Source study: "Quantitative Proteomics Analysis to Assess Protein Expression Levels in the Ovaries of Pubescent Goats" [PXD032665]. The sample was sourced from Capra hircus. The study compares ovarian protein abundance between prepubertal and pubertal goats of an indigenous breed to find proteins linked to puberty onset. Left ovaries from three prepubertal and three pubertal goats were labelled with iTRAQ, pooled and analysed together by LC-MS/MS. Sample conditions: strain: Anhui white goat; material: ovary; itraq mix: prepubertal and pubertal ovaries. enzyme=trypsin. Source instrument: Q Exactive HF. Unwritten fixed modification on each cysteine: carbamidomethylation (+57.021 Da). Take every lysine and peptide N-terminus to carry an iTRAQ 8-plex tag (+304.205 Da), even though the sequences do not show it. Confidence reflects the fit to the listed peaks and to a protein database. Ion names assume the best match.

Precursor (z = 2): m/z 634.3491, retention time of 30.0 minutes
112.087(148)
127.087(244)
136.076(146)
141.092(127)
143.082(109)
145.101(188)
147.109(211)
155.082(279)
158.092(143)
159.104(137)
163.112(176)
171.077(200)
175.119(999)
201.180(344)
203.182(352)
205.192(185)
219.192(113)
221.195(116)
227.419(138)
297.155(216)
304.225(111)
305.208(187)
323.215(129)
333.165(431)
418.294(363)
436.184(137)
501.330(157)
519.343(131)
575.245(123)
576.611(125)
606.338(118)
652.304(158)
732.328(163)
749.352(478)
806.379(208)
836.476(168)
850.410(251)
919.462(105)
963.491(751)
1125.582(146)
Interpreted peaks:
y1	175.12
y5	652.30
y6	749.35
y7	850.41
b1	418.29
b2	519.34
y1-NH3	158.09
y3-NH3	436.18
y6-NH3	732.33
b2-H2O	501.33
int(PAQ)	297.16
int(PAQYD)	575.25
Imm-R-NH3	112.09
Imm-Y	136.08
Ranked matches:
#1 LTPAQYDR, probability 95%
Mods: only the fixed ones; Monoisotopic mass: 1266.6875 Da; Precursor error: -3.0 ppm; Explained intensity: 40%; Bonds covered: 4 of 7; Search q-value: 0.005; Residues whose order the peaks leave open: A4-D7